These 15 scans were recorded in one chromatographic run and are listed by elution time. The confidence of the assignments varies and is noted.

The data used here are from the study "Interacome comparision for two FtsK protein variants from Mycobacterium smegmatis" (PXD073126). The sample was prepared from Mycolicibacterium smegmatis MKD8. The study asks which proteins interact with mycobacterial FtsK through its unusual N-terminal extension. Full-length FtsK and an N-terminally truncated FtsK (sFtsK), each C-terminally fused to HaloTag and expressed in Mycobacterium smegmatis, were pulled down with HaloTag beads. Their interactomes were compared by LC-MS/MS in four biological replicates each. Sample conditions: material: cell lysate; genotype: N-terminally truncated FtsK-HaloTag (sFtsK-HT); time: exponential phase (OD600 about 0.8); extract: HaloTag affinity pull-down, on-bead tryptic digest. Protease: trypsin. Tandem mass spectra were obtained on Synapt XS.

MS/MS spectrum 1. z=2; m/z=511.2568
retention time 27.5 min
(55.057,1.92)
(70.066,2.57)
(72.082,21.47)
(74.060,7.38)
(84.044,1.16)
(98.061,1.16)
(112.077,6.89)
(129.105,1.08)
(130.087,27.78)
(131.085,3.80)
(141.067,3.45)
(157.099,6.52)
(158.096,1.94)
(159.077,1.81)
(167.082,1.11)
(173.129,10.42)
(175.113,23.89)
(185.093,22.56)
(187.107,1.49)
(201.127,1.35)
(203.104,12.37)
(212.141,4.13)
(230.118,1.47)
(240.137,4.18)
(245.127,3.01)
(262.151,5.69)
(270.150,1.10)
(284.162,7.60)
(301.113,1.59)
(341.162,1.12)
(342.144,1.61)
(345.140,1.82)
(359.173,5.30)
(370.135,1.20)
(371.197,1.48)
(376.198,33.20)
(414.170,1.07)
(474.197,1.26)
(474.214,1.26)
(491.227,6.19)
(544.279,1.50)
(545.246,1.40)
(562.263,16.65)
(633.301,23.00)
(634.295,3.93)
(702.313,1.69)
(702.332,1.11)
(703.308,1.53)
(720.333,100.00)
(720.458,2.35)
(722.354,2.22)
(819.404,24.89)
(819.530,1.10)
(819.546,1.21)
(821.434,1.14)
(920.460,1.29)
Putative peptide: TTVSAADNSR
Match probability: 99%
Other possibilities: none
PTMs: none | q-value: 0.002 | Neutral mass: 1020.499 Da
Interpreted peaks: y7 = 720.333, y3 = 376.198, y8 = 819.404, y6 = 633.301, b2-18 = 185.093, imm V = 72.082, y5 = 562.263, b2 = 203.104, TV-28 internal = 173.129, b3-18 = 284.162, a1 = 74.060, y4 = 491.227, y2 = 262.151, y3-17 = 359.173, SA-18 internal = 141.067, y2-17 = 245.127, y1-17 = 158.096, SA internal = 159.077, y7-17 = 703.308, b4-18 = 371.197, SAA internal = 230.118, TV internal = 201.127, y9 = 920.460, y4-17 = 474.197

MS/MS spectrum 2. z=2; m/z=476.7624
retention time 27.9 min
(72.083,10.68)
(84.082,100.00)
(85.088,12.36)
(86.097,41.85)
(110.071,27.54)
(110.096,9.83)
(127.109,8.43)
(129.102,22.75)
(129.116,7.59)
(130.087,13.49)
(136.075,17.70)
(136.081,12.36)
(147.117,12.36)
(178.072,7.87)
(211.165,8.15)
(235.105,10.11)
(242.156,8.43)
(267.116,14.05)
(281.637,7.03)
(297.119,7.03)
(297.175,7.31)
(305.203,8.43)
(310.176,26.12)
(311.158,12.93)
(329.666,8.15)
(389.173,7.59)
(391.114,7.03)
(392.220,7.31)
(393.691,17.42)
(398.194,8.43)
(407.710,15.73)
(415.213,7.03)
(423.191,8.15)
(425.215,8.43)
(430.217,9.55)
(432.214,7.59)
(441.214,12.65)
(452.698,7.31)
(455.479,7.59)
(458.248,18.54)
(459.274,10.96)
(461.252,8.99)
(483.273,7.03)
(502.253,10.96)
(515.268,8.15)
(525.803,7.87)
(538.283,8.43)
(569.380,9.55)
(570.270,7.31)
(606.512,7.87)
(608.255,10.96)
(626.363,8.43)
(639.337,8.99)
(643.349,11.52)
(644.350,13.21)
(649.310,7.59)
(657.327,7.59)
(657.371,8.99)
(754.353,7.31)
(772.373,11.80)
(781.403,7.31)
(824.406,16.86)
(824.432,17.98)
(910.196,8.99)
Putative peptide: KGQTIDYK
Match probability: 95%
Other possibilities: none
PTMs: none | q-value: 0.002 | Neutral mass: 951.510 Da
Interpreted peaks: imm K-17 = 84.082, imm L/I = 86.097, y2 = 310.176, y1-18 = 129.102, imm Y = 136.075, y7 = 824.406, y1-17 = 130.087, b6 = 643.349, y5 = 639.337, y4 = 538.283

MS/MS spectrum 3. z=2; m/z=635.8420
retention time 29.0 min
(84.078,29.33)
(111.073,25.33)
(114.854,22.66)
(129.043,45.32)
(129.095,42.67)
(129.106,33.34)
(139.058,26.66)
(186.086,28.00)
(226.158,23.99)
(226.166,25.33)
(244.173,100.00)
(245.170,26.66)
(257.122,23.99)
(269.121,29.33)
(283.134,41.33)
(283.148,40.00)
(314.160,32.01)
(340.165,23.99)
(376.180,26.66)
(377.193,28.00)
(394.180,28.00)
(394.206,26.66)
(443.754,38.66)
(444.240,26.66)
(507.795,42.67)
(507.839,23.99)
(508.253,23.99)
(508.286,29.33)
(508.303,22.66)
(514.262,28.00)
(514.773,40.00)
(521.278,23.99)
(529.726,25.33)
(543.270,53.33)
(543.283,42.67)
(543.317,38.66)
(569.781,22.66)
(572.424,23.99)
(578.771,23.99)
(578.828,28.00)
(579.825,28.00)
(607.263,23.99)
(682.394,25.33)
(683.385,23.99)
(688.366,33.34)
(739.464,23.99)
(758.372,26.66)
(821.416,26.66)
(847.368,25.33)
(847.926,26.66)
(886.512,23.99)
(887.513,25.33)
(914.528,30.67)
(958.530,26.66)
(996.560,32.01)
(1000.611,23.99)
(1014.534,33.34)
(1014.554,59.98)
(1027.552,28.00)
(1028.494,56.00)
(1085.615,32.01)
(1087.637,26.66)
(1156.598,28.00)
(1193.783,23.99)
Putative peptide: GGAAGAFGRPGGAPK
Match probability: 90%
Other possibilities: none
PTMs: none | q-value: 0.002 | Neutral mass: 1269.669 Da
Interpreted peaks: y11 = 1014.554, y9^2+ = 443.754, b3 = 186.086, b13^2+ = 514.262, y7 = 682.394, b4 = 257.122

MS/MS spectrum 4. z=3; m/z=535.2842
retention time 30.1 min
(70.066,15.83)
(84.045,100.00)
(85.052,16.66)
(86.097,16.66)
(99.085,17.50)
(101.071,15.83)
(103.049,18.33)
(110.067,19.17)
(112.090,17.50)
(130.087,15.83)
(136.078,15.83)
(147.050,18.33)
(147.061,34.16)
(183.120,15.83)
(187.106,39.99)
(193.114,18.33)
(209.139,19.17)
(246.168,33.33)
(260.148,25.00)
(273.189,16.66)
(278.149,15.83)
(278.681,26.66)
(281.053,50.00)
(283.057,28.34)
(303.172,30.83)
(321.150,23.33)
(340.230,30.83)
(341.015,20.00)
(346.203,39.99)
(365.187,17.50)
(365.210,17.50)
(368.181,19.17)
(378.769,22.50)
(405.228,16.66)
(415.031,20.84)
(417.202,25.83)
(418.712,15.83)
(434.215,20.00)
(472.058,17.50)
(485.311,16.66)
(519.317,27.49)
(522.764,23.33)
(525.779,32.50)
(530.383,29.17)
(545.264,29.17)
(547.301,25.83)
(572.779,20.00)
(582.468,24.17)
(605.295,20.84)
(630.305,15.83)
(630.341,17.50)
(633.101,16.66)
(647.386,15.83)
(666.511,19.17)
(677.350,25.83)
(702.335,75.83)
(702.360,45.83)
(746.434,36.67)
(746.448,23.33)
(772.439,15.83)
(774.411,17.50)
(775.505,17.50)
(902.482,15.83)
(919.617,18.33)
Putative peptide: YRNIQVQPTEEAR
Match probability: 90%
Other possibilities: none
PTMs: none | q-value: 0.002 | Neutral mass: 1602.831 Da
Interpreted peaks: imm E-18 = 84.045, y6 = 702.335, a6 = 746.434, b4 = 547.301, y5 = 605.295, b3 = 434.215, b6 = 774.411, imm L/I = 86.097, imm P = 70.066, imm Q = 101.071, imm Y = 136.078, b7 = 902.482

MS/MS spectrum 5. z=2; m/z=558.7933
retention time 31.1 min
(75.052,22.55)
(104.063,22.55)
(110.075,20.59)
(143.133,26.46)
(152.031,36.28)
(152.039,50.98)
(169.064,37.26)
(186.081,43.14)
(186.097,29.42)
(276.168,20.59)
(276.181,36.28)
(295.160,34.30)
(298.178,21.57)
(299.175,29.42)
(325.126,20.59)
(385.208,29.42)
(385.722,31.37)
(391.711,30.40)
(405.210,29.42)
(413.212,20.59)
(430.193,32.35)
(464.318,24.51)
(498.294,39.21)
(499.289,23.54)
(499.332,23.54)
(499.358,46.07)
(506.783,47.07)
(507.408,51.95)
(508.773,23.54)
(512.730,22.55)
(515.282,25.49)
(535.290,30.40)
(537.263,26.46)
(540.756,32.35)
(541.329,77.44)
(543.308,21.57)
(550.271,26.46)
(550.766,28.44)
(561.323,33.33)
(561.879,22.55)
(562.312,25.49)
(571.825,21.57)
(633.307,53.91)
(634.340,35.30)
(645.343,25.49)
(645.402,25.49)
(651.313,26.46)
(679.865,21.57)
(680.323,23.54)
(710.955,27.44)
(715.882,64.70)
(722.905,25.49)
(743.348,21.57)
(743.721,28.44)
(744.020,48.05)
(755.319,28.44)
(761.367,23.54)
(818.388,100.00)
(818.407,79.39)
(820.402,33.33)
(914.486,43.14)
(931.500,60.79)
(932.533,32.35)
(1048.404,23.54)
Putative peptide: GQIGQDLETR
Match probability: 90%
Other possibilities: none
PTMs: none | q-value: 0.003 | Neutral mass: 1115.572 Da
Interpreted peaks: y7 = 818.407, y8 = 931.500, b2-17 = 169.064, b3 = 299.175, y3 = 405.210, p-17^2+ = 550.271, y6 = 761.367, y2 = 276.168

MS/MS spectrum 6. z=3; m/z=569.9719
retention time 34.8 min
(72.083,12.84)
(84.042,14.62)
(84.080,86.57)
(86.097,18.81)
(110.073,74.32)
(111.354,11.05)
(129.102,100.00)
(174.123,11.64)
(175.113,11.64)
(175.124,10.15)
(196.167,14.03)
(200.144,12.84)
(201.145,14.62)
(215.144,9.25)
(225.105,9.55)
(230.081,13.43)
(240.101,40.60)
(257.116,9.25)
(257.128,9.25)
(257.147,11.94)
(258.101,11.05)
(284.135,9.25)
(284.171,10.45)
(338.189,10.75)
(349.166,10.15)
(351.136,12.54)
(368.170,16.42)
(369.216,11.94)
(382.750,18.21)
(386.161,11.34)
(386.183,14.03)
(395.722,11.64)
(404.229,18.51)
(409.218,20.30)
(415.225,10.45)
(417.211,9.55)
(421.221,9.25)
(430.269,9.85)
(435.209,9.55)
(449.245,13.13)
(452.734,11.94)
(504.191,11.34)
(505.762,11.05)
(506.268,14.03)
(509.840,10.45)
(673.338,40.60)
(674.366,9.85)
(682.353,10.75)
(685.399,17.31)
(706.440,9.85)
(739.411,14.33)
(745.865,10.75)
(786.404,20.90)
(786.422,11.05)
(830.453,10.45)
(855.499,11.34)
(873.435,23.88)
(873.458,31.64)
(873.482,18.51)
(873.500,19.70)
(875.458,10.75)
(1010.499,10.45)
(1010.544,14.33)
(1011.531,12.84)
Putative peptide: AKEQQLHSLTYAYR
Match probability: 90%
Other possibilities: none
PTMs: none | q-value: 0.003 | Neutral mass: 1706.894 Da
Interpreted peaks: imm H = 110.073, y5 = 673.338, y7 = 873.435, y3 = 409.218, imm L/I = 86.097, y8^2+ isotope = 506.268, LTYA internal = 449.245, b2 = 200.144, b8-18^2+ = 452.734, y8^2+ = 505.762, y6 = 786.422, y2 = 338.189, y12-18^2+ = 745.865, y8 = 1010.499, y1 = 175.124

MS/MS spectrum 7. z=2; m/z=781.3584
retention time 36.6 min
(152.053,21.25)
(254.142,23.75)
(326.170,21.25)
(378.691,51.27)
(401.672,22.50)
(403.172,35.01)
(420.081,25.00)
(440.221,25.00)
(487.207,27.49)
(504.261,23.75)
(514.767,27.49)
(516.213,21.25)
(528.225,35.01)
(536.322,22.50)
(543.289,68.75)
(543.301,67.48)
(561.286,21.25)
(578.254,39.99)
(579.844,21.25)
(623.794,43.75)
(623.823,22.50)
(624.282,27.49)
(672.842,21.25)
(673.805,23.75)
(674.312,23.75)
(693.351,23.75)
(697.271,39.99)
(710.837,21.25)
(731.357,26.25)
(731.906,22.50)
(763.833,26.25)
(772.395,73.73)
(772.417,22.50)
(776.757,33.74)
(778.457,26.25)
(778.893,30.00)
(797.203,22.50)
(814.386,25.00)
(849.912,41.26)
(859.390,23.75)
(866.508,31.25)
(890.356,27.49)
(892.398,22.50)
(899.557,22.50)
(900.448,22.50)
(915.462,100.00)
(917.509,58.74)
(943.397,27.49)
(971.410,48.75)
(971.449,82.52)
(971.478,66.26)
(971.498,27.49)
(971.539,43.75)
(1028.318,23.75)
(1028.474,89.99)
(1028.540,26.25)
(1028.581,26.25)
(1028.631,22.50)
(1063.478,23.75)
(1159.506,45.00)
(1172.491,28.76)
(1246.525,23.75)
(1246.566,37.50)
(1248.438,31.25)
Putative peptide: SEVSMGPMAEPVDGR
Match probability: 90%
Other possibilities: none
PTMs: none | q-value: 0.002 | Neutral mass: 1560.702 Da
Interpreted peaks: y10 = 1028.474, y9 = 971.449, y5 = 543.289, y11 = 1159.506, y12^2+ = 623.794, y12 = 1246.566, b5-18 = 516.213

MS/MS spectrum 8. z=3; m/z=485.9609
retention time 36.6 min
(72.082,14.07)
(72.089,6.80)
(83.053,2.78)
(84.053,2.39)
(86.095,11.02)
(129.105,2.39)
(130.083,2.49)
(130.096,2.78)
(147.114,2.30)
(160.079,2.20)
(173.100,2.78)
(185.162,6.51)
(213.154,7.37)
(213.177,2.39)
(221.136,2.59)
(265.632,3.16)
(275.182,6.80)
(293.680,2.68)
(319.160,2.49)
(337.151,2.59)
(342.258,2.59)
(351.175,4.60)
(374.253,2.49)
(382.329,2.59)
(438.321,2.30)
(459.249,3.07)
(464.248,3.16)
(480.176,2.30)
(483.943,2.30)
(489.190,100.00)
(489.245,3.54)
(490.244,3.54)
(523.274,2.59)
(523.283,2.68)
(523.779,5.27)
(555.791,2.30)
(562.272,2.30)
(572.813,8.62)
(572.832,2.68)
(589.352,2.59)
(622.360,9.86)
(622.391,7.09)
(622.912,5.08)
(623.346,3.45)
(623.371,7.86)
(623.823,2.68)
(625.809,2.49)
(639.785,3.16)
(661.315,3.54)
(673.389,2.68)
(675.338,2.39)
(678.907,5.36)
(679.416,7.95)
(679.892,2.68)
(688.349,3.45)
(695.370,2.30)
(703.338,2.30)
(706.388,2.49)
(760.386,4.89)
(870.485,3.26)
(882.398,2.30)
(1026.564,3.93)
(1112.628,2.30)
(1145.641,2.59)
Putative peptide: VLVVIGRTDEVGAK
Match probability: 90%
Other possibilities: none
PTMs: none | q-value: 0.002 | Neutral mass: 1454.861 Da
Interpreted peaks: imm V = 72.082, imm L/I = 86.095, y12^2+ = 622.360, y11^2+ = 572.813, a2 = 185.162, y13^2+ = 678.907, y7-18^2+ = 351.175, y10^2+ = 523.283, y1 = 147.114

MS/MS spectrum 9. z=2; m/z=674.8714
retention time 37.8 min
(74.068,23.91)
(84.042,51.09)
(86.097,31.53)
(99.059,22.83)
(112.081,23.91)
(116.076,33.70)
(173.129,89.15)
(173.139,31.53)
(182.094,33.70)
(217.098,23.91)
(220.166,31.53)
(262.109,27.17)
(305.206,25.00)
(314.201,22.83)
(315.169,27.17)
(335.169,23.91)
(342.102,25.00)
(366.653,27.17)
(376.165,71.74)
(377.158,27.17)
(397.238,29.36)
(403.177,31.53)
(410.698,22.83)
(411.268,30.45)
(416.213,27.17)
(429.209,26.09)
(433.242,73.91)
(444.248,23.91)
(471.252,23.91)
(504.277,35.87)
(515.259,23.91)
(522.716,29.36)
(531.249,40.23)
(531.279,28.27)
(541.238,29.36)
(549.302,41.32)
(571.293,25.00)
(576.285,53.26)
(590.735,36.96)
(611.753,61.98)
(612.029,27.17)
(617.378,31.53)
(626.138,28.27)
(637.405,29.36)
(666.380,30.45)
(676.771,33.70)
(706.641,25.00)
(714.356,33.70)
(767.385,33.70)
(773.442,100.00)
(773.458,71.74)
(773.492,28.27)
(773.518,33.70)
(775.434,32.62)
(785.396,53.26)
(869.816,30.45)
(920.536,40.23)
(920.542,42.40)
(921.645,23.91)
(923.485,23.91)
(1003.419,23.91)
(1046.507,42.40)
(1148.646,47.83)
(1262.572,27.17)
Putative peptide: TVNNFVGLAQGTK
Match probability: 90%
Other possibilities: none
PTMs: none | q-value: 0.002 | Neutral mass: 1347.728 Da
Interpreted peaks: a2 = 173.129, y4 = 433.242, NNF internal = 376.165, y8 = 773.458, b5 = 576.285, y9 = 920.536, y5 = 504.277, b7-18 = 714.356, imm L/I = 86.097, y6 = 617.378, b3 = 315.169, y4-17 = 416.213, b4 = 429.209

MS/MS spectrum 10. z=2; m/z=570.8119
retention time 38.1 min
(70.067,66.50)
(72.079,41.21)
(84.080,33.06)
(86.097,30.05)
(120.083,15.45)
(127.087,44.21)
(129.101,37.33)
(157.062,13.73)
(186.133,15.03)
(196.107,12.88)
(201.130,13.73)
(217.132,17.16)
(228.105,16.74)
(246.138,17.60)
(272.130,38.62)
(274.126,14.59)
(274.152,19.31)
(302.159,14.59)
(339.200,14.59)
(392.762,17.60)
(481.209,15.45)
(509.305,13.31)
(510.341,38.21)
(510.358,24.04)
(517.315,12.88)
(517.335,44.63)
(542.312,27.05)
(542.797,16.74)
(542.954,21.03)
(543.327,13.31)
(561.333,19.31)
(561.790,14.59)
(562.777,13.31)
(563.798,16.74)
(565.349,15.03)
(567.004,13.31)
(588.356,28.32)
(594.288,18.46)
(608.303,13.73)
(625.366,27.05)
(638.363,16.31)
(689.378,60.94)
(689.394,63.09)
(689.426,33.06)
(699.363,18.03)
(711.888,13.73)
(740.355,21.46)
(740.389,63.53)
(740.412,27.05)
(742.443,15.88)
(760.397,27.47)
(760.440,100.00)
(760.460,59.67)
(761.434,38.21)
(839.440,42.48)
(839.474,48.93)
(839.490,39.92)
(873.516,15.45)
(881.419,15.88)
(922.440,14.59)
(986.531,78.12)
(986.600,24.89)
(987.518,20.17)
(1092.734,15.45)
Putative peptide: GPFVDDHLLK
Match probability: 99%
Other possibilities: none
PTMs: none | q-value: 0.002 | Neutral mass: 1139.609 Da
Interpreted peaks: y8 = 986.531, imm P = 70.067, y6 = 740.389, y7 = 839.474, a2 = 127.087, imm V = 72.079, y4 = 510.341, y1-18 = 129.101, imm K-17 = 84.080, imm L/I = 86.097, y5 = 625.366, a3 = 274.152, b8 = 881.419, imm F = 120.083

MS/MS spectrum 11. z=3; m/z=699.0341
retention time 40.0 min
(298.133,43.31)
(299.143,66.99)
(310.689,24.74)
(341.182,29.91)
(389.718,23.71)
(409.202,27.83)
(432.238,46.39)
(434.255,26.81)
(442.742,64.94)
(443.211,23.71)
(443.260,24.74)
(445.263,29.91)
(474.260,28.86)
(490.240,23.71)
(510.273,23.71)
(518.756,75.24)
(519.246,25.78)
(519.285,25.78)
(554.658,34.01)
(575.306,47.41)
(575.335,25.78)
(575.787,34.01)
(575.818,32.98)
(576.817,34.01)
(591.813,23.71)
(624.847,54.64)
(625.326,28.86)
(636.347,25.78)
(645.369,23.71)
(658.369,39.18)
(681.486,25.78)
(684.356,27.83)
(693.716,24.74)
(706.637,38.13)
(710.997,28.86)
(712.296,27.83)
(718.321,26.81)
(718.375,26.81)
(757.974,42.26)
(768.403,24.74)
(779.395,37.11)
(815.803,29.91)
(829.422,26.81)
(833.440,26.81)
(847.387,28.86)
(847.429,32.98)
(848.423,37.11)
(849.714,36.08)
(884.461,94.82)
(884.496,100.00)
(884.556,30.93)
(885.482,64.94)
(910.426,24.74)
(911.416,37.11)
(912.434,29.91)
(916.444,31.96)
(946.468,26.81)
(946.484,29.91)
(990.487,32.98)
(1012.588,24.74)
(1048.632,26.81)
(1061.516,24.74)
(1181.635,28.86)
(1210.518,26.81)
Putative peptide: NDRIHAVTELVEGQTPSTK
Match probability: 90%
Other possibilities: none
PTMs: none | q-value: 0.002 | Neutral mass: 2094.080 Da
Interpreted peaks: b9^2+ = 518.756, b11^2+ = 624.847, b10^2+ = 575.306, y4 = 432.238, y8 = 847.429, y9 = 946.484, y7 = 718.375

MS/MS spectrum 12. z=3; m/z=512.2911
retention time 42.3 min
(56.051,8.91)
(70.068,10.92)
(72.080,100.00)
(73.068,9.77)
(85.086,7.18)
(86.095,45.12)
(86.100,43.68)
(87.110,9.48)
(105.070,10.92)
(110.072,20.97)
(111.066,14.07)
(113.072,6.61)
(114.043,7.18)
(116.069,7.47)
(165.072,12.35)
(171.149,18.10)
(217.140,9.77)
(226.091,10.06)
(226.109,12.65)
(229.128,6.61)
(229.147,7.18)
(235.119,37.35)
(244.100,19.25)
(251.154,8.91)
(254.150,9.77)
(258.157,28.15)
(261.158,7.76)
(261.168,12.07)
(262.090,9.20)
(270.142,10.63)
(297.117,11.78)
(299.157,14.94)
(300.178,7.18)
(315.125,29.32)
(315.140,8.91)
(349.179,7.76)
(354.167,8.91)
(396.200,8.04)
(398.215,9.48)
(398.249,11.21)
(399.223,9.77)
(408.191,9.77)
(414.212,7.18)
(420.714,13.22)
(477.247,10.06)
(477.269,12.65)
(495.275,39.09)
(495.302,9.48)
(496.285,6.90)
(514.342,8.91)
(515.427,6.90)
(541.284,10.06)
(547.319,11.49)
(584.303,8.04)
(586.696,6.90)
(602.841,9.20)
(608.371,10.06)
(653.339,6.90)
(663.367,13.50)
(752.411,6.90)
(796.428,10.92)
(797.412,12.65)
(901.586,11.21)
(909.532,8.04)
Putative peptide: VVENAIIGMLPHNK
Match probability: 90%
Other possibilities: none
PTMs: none | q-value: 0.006 | Neutral mass: 1533.851 Da
Interpreted peaks: imm V = 72.080, imm L/I = 86.095, y4 = 495.275, imm H = 110.072, a2 = 171.149, y10^2+ = 547.319, imm P = 70.068, y7 = 796.428, y5 = 608.371, y3 = 398.215, y2 = 261.158

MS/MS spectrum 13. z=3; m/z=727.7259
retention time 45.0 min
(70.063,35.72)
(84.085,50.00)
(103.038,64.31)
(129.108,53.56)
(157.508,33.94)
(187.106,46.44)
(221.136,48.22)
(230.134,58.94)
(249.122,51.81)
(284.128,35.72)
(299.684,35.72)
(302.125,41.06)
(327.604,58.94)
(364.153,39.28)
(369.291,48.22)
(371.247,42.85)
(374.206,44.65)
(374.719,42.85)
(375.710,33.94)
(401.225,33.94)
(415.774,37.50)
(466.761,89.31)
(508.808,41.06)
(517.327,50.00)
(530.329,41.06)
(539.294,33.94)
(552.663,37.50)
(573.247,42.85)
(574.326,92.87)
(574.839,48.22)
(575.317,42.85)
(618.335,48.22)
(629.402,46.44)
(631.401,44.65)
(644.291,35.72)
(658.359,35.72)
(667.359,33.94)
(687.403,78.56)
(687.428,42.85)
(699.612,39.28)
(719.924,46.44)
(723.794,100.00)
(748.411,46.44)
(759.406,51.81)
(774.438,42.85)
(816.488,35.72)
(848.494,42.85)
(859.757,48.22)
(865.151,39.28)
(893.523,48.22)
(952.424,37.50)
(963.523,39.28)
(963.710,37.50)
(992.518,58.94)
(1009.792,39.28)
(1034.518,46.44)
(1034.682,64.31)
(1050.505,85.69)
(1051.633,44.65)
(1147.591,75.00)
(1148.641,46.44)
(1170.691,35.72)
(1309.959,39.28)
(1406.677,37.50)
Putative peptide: KFEVTAATVSPSFEGLSAIAR
Match probability: 90%
Other possibilities: none
PTMs: none | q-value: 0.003 | Neutral mass: 2180.156 Da
Interpreted peaks: y7 = 687.403, y11 = 1147.591, b7^2+ = 374.206, y9 = 963.523, imm P = 70.063, b6-18 = 658.359, y13^2+ = 667.359

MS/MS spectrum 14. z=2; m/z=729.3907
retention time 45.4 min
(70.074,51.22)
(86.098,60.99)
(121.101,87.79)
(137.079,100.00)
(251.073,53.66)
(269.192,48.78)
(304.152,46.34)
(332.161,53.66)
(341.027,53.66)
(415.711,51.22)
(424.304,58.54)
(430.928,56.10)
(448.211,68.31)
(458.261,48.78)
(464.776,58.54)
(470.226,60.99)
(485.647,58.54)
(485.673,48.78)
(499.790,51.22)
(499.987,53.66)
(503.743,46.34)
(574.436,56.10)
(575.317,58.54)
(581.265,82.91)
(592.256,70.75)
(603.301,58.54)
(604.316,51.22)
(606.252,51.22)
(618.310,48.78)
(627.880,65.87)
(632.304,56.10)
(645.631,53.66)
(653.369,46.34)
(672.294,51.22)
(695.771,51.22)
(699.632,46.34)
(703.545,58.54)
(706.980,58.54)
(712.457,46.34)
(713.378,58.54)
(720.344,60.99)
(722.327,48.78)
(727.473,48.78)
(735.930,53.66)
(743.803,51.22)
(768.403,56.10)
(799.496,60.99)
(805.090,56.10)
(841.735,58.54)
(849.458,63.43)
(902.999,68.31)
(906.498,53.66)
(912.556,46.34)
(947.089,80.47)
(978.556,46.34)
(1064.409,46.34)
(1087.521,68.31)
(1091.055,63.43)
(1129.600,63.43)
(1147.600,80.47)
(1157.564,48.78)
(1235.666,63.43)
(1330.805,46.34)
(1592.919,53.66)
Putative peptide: QSLEAALAAVEEAR
Match probability: 60%
Other possibilities: GPGPGPGPGKGKGHEK at M+1 (10%)
More than one sequence is compatible with the scan.
Neutral mass: 1456.767 Da
Interpreted peaks (top candidate): y11 = 1129.600, imm L/I = 86.098, y5 = 603.301, b7 = 713.378

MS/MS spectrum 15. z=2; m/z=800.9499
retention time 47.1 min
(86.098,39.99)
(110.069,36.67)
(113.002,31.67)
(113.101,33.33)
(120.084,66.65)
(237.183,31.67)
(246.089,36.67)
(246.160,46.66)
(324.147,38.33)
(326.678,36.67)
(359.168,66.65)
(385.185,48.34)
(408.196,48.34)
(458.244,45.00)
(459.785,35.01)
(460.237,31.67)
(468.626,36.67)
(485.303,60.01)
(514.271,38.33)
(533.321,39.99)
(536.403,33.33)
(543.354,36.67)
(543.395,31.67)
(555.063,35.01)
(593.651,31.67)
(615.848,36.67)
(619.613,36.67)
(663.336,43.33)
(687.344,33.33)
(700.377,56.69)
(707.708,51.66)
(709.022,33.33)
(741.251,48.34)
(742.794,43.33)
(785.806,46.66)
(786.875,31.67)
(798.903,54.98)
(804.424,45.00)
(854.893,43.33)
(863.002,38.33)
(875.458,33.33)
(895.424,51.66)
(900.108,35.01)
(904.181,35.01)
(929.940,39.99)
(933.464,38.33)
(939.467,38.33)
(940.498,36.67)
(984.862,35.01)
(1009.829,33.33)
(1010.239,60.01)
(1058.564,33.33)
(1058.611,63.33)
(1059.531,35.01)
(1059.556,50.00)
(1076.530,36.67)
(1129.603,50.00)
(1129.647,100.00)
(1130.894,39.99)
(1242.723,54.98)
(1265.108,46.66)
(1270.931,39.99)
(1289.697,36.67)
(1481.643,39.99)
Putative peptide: LMNLAEGDTLIAIAR
Match probability: 90%
Other possibilities: none
PTMs: none | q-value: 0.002 | Neutral mass: 1599.885 Da
Interpreted peaks: b3 = 359.168, y11 = 1129.603, imm L/I = 86.098, y5 = 543.354, y10 = 1058.564